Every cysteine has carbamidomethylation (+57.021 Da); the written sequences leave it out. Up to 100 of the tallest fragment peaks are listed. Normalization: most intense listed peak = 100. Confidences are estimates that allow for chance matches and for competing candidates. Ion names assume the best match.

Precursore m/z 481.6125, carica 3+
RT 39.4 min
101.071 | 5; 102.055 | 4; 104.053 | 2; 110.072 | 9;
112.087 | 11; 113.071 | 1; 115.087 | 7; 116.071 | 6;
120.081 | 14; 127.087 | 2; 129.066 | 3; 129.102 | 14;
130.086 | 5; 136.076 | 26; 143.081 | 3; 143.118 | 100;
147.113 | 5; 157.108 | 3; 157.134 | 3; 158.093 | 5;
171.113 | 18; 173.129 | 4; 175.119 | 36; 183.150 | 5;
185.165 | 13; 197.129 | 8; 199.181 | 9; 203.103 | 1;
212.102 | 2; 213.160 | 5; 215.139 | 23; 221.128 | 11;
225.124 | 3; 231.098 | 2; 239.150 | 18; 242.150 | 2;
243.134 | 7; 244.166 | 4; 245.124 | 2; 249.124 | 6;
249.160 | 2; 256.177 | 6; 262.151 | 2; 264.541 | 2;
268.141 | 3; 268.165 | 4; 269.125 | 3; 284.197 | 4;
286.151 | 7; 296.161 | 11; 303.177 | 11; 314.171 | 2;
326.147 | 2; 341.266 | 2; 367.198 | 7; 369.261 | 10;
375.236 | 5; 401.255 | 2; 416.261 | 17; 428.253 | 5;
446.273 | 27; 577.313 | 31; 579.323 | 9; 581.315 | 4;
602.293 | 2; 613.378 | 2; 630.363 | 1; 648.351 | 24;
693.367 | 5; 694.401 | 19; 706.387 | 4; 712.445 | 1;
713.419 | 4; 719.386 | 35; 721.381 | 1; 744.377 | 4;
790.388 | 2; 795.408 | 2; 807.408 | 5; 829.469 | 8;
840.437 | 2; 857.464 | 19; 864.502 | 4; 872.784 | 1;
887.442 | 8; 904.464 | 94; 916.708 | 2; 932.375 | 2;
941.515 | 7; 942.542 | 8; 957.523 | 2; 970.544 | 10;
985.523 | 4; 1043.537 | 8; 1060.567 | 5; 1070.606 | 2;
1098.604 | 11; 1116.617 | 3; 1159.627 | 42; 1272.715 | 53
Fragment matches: 175.119 y1; 303.177 y2; 416.261 y3; 579.323 y4; 693.367 y5; 807.408 y6; 904.464 y7; 1060.567 y8; 1159.627 y9; 1272.715 y10; 171.113 b2; 284.197 b3; 864.502 b8; 157.108 y1-18; 158.093 y1-17; 286.151 y2-17; 790.388 y6-17; 887.442 y7-17; 1043.537 y8-17; 143.118 a2; 185.165 IV-28 internal; 212.102 PN internal; 213.160 IV internal; 242.150 IQ internal; 256.177 VR internal; 326.147 PNN internal; 369.261 IVR internal; 602.293 PNNYI internal; 101.071 imm Q; 112.087 imm R-17; 136.076 imm Y
Possible sequences:
* GLIVRPNNYIQR - very high
Elemental formula: C64H107N21O17 | Calculated mass: 1441.8154 Da | Explained intensity: 52% | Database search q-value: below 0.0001 | Protein: B41 domain-containing protein (A0A3Q0KHF0) | Position in protein: 305-316
Probably co-isolated: ELAAMAISR (2+, m/z 481.26): 243.134 b2; 262.151 y2; 314.171 b3; 375.236 y3; 446.273 y4; 577.313 y5; 648.351 y6; 719.386 y7

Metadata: Organism(s): Schistosoma mansoni. Sample details: material: esophageal fragment; time: adult, 45 days after mouse infection. enzyme=trypsin.